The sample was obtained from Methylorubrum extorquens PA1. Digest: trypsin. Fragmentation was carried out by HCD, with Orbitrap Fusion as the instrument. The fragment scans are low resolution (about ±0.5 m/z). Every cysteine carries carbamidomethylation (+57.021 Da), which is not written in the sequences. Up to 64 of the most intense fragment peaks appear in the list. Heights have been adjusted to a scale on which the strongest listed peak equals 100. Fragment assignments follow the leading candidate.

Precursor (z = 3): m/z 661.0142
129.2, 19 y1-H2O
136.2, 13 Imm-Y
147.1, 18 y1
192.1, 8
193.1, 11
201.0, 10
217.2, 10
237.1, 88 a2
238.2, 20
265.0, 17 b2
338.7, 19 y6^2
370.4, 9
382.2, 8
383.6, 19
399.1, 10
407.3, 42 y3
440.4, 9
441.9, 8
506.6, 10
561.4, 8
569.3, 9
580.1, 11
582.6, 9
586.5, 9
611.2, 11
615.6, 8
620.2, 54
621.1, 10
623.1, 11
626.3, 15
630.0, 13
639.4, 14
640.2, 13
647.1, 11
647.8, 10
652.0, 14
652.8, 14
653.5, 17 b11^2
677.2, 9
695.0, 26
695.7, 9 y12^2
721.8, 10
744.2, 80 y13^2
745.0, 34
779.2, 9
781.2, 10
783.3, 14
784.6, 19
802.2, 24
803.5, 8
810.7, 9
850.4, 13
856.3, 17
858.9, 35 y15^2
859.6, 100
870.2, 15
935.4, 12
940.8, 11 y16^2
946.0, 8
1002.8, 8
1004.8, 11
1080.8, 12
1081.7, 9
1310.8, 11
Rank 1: TYDDPLTQKDKGLVPYK [almost certain]
Mods: none
Molecular formula: C90H141N21O29
Explained intensity: 33%
Backbone bonds with an ion: 7 of 16
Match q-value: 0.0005
Protein: Chaperone protein DnaK (dnaK, A9W6R7)
Residues: 76-92
Organism: Methylorubrum extorquens
Measured neutral mass: 1980.021 Da